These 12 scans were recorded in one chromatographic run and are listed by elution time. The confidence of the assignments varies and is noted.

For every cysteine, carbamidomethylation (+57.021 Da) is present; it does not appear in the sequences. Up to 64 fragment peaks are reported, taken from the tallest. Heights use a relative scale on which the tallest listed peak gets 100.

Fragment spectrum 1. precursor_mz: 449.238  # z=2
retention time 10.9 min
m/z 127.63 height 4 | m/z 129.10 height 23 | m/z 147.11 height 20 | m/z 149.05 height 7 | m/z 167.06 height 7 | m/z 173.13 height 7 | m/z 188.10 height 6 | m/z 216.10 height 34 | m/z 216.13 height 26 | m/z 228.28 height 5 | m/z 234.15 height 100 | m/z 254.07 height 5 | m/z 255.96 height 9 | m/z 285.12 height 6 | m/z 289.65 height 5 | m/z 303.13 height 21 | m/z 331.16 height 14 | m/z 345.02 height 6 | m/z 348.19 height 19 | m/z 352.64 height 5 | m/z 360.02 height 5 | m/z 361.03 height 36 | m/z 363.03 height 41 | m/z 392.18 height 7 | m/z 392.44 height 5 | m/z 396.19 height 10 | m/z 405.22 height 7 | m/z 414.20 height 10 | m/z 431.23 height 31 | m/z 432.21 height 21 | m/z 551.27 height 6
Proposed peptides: unidentified

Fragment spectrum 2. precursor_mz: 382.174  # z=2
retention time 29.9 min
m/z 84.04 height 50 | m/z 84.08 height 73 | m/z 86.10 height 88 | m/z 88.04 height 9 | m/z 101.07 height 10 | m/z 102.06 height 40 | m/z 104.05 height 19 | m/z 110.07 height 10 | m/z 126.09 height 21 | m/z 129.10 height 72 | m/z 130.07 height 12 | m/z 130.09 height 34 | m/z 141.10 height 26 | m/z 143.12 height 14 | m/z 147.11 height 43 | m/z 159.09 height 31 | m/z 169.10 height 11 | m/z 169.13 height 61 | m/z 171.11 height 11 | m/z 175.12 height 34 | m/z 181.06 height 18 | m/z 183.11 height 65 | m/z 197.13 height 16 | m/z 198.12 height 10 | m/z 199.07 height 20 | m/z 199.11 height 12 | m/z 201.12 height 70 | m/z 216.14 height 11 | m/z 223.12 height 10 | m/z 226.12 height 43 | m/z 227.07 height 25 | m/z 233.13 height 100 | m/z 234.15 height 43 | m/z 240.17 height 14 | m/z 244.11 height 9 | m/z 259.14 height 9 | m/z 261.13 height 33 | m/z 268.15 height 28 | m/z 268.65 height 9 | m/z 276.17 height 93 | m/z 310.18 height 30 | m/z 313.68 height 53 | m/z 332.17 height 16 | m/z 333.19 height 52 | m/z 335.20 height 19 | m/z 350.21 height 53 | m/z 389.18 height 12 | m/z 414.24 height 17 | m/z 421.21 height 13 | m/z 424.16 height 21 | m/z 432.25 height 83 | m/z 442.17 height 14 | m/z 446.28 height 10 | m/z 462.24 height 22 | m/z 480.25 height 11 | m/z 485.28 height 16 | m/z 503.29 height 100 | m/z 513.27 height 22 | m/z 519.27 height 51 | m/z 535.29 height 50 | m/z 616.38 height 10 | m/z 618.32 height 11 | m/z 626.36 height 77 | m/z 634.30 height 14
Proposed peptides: no confident match

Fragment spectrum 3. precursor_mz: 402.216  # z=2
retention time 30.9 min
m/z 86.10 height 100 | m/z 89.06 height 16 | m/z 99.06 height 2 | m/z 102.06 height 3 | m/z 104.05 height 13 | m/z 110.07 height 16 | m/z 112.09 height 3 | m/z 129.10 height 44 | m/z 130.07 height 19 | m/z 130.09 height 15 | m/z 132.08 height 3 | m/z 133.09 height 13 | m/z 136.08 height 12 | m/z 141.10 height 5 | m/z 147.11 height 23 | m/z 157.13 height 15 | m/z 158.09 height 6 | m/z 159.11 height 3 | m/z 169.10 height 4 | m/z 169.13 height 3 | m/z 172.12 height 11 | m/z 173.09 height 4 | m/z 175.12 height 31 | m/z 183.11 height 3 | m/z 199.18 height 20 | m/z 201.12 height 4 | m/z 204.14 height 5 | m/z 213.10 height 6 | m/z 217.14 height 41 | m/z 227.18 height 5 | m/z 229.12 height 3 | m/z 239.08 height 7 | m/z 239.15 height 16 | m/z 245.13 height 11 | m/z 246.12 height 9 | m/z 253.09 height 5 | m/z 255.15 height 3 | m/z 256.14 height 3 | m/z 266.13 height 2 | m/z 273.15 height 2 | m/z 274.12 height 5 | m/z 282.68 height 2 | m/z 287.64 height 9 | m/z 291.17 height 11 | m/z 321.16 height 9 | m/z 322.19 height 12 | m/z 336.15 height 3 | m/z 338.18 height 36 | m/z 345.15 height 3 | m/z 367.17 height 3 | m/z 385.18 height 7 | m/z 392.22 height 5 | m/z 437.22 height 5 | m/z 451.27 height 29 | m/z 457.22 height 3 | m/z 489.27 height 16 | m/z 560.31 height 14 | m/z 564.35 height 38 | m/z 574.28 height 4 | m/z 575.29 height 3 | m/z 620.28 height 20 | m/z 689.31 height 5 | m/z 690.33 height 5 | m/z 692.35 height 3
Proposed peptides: no confident match

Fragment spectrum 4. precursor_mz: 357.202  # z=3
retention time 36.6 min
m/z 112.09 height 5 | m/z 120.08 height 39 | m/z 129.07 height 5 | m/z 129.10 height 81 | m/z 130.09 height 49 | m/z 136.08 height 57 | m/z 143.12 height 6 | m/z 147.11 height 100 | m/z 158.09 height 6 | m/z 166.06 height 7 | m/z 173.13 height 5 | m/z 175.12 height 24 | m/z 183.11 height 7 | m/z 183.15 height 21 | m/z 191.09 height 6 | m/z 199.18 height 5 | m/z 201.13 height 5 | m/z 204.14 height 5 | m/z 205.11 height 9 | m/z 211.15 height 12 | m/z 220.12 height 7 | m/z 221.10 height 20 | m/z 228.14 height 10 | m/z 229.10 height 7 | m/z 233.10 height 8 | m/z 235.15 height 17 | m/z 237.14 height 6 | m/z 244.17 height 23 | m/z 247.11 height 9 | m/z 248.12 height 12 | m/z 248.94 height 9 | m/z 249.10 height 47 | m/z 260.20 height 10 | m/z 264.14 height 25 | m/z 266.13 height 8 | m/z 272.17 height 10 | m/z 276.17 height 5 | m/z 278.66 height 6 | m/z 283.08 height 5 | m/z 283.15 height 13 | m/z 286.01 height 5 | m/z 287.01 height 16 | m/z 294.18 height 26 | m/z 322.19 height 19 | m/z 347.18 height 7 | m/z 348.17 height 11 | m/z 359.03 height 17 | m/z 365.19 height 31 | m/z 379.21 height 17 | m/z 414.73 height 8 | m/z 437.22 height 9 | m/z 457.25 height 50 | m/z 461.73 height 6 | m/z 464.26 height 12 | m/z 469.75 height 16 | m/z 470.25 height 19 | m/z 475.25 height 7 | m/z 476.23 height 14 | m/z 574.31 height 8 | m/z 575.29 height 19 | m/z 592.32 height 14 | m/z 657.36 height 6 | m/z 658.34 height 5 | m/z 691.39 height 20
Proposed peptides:
1) NILHVNFGR: 60%
Annotation: y(1) at 175.12 | y(3) at 379.21 | y(5) at 592.32 | y(6)^2 at 365.19 | b(2) at 228.14 | b(6) at 691.39 | y(1)-NH3 at 158.09 | y(4)-NH3 at 476.23 | y(5)-NH3 at 575.29 | Imm-R-NH3 at 112.09 | Imm-F at 120.08

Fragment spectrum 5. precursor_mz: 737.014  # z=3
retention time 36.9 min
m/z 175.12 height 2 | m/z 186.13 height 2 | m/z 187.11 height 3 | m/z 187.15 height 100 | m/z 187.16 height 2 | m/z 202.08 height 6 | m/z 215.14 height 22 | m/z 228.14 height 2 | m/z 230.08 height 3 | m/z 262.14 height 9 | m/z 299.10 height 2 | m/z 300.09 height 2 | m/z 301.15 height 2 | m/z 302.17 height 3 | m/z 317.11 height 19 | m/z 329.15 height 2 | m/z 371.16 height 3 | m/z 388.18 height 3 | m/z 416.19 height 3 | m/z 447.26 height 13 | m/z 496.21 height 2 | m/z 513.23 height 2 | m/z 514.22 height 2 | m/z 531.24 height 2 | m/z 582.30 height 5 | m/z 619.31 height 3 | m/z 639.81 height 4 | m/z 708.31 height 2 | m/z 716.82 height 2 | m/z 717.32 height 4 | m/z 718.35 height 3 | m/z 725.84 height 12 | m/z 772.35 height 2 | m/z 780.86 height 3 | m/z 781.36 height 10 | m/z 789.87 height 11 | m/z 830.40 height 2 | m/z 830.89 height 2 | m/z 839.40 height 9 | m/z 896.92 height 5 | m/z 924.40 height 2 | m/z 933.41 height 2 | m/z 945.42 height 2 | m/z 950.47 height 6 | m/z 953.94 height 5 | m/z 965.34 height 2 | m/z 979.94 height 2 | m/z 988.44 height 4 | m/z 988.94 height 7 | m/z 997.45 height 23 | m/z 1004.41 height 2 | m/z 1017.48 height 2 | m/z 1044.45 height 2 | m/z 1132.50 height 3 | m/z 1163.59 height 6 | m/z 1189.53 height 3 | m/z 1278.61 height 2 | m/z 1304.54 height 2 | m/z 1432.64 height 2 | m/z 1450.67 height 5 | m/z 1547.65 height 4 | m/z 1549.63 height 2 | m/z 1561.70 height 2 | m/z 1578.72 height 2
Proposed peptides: not identified

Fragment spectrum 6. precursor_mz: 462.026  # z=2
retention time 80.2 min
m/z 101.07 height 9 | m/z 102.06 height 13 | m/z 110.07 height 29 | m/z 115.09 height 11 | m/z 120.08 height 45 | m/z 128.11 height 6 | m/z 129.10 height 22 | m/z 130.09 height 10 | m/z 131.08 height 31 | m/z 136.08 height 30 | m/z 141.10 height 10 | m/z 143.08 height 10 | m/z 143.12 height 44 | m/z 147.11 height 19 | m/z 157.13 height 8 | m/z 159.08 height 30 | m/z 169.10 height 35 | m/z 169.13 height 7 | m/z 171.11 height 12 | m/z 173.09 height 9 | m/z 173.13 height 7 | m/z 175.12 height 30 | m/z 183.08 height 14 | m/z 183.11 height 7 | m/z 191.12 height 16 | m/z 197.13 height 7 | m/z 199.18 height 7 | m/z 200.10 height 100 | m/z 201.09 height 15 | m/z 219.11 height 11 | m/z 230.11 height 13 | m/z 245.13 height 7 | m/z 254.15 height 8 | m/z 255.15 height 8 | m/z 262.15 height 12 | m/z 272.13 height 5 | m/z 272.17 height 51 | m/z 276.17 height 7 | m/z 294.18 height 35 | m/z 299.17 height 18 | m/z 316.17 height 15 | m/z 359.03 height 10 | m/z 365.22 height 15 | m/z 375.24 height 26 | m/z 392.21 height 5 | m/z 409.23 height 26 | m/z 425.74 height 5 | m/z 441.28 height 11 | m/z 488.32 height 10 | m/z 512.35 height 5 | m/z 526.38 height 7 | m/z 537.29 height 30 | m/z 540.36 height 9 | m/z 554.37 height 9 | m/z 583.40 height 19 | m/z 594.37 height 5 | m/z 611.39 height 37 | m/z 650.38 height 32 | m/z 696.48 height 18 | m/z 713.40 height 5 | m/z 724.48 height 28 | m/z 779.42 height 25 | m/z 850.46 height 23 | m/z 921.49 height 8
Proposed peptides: none found

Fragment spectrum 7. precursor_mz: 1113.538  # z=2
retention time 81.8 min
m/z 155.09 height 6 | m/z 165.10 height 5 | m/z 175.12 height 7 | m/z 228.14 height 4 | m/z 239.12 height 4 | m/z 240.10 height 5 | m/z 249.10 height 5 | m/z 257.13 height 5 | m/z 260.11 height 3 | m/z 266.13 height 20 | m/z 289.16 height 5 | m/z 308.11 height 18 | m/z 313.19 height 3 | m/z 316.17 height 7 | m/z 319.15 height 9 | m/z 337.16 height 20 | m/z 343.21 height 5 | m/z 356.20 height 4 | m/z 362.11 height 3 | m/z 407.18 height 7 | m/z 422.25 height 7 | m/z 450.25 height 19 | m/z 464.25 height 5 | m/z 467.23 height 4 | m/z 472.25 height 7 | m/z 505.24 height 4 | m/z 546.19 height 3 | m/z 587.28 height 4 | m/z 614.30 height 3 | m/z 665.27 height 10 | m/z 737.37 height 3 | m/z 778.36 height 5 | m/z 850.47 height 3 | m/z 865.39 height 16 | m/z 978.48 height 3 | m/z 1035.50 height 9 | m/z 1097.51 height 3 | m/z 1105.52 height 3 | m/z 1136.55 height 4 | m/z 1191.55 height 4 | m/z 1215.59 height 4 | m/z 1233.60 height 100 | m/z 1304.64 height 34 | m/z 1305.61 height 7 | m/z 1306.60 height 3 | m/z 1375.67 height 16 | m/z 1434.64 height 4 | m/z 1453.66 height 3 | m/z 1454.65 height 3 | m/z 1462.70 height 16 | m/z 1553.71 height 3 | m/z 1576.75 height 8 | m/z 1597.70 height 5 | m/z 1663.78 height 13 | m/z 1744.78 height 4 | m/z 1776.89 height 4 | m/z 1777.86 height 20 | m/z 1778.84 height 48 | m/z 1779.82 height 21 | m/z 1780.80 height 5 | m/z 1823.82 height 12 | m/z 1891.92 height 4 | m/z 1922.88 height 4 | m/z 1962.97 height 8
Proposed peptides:
1) FCVRSNSAAPTGLSICSENR: 90%
Cleavages seen: 17 of 19
Order not shown by the fragments: F1-C2, S17-E18
Annotation: y(1) at 175.12 | y(2) at 289.16 | y(4) at 505.24 | y(5) at 665.27 | y(6) at 778.36 | y(7) at 865.39 | y(8) at 978.48 | y(9) at 1035.50 | y(10) at 1136.55 | y(11) at 1233.60 | y(12) at 1304.64 | y(13) at 1375.67 | y(14) at 1462.70 | y(15) at 1576.75 | y(16) at 1663.78 | b(2) at 308.11 | b(3) at 407.18 | y(11)-H2O at 1215.59 | b(11)-H2O^2 at 587.28 | internal CV at 260.11
Probable co-eluting peptide: HQAIPGAVTLYGANMDDEPAR/2 at m/z 1113.54, with b(2) at 266.13 | b(3) at 337.16 | y(3) at 343.21 | b(4) at 450.25 | y(4) at 472.25

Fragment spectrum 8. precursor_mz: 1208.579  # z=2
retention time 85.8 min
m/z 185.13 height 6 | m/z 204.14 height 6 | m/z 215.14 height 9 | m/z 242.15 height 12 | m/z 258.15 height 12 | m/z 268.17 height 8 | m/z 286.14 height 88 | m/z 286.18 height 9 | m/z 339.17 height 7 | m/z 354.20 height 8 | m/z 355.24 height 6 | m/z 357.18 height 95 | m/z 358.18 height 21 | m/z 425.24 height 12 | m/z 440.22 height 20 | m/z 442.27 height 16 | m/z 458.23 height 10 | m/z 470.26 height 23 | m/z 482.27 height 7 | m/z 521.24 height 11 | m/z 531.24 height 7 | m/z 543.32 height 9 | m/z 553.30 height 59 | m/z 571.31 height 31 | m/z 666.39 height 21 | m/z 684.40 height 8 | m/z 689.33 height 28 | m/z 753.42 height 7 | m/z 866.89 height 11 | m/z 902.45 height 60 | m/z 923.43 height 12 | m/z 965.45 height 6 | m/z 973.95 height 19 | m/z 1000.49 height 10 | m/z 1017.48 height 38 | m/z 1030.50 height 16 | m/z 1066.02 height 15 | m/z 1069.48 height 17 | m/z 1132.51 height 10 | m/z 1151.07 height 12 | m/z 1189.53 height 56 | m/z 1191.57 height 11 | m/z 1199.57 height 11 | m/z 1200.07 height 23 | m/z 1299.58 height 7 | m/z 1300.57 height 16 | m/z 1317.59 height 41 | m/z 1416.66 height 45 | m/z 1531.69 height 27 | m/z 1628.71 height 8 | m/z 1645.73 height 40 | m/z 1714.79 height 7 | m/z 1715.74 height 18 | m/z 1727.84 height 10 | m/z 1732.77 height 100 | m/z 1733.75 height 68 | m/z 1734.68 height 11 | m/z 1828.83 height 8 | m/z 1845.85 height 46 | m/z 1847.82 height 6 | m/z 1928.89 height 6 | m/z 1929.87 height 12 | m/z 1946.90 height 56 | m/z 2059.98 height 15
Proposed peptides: no peptide assigned

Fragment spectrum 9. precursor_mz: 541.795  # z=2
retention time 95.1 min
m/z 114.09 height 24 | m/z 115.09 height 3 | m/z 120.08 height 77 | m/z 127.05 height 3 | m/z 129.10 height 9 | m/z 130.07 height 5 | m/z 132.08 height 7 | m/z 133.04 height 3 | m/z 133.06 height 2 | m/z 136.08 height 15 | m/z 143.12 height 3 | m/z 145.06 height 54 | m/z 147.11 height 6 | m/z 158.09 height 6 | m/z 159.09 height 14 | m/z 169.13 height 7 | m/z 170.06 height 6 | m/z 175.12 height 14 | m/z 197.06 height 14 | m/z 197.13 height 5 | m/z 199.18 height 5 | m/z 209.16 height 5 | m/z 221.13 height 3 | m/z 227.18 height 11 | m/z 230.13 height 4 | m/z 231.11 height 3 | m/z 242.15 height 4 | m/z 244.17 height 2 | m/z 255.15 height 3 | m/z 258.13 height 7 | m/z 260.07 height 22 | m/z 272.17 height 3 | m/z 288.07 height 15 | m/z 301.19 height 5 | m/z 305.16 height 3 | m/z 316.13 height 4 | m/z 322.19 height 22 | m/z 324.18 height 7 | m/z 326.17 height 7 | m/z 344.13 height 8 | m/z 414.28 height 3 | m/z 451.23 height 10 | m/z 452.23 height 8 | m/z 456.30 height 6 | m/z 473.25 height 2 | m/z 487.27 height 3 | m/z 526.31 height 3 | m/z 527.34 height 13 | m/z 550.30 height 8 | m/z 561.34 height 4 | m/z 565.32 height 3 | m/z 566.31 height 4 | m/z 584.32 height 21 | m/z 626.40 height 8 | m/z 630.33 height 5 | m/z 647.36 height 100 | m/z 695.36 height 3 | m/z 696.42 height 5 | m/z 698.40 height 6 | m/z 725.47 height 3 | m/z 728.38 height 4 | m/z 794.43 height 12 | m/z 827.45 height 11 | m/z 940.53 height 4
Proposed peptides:
1) WALQPPGWK: 55%
Annotation: y(1) at 147.11 | y(4) at 487.27 | y(5) at 584.32 | b(2) at 258.13 | y(1)-H2O at 129.10 | y(6)-NH3 at 695.36 | a(2) at 230.13 | Imm-W at 159.09

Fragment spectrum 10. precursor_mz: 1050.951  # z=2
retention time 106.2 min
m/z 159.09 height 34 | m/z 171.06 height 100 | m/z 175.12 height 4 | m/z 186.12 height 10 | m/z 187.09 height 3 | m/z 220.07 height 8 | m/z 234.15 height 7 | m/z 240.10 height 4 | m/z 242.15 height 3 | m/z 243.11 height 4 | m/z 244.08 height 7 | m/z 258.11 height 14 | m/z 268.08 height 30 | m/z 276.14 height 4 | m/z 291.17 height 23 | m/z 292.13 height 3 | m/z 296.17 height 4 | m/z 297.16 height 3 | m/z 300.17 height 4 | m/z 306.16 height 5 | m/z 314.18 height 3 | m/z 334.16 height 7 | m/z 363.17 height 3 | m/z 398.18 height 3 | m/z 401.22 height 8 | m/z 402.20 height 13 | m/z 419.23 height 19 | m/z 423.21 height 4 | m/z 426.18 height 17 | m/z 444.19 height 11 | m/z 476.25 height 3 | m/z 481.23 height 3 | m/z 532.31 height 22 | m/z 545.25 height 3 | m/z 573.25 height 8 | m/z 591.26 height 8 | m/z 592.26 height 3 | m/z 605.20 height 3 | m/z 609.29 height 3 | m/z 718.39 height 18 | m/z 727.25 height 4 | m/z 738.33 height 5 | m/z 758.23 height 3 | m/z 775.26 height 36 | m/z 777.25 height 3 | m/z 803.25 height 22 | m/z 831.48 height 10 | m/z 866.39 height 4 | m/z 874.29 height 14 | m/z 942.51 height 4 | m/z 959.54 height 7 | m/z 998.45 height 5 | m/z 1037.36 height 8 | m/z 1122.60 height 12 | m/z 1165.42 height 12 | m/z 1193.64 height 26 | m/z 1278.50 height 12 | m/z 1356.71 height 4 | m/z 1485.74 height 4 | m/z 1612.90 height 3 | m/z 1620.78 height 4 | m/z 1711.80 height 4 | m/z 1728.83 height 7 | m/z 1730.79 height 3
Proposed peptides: no peptide assigned

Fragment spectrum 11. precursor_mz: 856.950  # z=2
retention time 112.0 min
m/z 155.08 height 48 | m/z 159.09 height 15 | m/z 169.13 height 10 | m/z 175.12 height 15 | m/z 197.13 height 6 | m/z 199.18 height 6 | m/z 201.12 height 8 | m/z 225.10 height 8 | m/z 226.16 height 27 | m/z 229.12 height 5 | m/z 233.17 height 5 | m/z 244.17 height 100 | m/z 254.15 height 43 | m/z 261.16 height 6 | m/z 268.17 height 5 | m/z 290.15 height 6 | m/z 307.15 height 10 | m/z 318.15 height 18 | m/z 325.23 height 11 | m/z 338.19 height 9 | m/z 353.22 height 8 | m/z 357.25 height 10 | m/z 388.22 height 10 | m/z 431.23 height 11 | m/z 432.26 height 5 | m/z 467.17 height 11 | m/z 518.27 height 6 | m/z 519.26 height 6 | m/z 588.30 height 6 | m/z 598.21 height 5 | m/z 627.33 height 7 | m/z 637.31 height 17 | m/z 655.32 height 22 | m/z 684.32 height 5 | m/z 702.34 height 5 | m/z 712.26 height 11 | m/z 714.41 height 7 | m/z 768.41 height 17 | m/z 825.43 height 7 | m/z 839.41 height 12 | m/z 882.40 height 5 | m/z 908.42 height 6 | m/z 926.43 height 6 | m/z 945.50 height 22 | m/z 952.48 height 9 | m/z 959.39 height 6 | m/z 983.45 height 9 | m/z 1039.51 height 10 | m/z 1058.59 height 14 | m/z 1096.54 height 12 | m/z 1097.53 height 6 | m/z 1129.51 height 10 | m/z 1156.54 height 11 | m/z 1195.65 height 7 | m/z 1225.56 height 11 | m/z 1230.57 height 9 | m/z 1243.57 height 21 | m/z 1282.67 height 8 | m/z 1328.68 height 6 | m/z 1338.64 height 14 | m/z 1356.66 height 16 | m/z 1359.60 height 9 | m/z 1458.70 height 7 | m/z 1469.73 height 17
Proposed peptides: unidentified

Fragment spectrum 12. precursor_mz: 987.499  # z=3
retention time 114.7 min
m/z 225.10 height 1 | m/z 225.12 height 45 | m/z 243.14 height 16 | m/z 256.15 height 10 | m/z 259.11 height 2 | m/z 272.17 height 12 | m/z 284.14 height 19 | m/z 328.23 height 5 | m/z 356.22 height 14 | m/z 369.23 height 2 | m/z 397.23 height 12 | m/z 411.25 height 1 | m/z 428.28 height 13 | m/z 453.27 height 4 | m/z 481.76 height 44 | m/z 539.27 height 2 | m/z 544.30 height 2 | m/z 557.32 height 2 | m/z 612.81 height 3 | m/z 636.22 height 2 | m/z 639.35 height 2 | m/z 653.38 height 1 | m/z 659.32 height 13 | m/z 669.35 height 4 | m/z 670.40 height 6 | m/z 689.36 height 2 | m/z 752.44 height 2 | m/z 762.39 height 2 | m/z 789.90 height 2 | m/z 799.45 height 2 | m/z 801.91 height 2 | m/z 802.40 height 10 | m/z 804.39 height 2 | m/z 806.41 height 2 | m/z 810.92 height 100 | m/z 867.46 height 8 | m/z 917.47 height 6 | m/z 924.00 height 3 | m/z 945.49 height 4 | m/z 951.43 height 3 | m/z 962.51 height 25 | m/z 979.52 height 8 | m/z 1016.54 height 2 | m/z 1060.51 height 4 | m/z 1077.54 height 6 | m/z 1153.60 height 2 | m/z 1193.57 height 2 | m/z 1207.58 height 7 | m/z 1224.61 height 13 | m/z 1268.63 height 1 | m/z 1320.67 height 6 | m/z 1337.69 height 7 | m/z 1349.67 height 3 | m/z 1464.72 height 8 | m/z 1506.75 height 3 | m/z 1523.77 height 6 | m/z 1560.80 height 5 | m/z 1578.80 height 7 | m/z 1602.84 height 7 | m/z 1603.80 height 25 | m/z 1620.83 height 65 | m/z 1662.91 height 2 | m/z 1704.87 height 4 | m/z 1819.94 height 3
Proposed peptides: no reliable match

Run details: Origin (species): Bombyx mori. The sample: material: whole animal; time: egg, freshly laid (white); stage: egg. Digestion enzyme: trypsin. Spectra were acquired by HCD fragmentation; the instrument was Orbitrap Exploris 480.